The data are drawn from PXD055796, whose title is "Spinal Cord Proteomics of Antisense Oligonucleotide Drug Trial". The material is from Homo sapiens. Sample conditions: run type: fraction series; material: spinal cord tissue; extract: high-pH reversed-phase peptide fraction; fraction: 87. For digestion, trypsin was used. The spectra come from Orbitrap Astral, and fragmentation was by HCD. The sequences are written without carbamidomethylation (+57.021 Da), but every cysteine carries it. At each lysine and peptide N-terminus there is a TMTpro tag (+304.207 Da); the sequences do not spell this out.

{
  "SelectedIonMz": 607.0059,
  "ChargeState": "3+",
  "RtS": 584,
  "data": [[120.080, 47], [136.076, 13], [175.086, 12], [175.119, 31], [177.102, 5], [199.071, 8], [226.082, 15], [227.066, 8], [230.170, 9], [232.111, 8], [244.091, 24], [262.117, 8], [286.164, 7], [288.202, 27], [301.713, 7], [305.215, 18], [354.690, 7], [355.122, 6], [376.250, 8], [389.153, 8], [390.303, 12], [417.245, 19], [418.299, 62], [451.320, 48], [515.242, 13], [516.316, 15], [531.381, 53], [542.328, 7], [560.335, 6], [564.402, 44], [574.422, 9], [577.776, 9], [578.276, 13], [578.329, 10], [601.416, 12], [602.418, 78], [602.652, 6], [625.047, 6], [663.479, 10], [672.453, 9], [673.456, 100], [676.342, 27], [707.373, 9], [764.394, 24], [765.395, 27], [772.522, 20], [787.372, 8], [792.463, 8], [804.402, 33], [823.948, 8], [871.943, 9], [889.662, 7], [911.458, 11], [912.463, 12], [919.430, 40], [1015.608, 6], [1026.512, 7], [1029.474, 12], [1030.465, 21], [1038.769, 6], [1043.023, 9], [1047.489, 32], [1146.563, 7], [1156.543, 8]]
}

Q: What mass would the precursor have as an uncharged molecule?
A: With 1.00728 as the proton mass, (m/z − 1.00728) × 3 = 1817.996 Da.

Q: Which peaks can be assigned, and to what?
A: 673.46 b4, 602.42 b3, 418.30 b1, 531.38 b2, 919.43 y7, 804.40 y6, 1047.49 y8, 175.12 y1, 288.20 y2, 676.34 y5, 244.09 QD internal, 1030.47 y8-NH3, 772.52 b5, 417.25 y3, 305.22 cleaved tag, 516.32 y4, 515.24 y8-H2O²⁺, 390.30 a1, 1029.47 y8-H2O, 574.42 a3, 787.37 y6-NH3, 1146.56 y9, 1015.61 b7

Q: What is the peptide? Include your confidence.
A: LLAAVQDQCVEIR (99%)

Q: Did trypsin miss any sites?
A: None present.

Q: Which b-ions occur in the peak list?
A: b1, b2, b3, b4, b5 and b7.

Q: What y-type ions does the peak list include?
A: y1, y2, y3, y4, y5, y6, y7, y8 and y9.

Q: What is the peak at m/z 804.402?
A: m/z 804.402 represents y6, namely the last 6 residues (QCVEIR), charge 1+.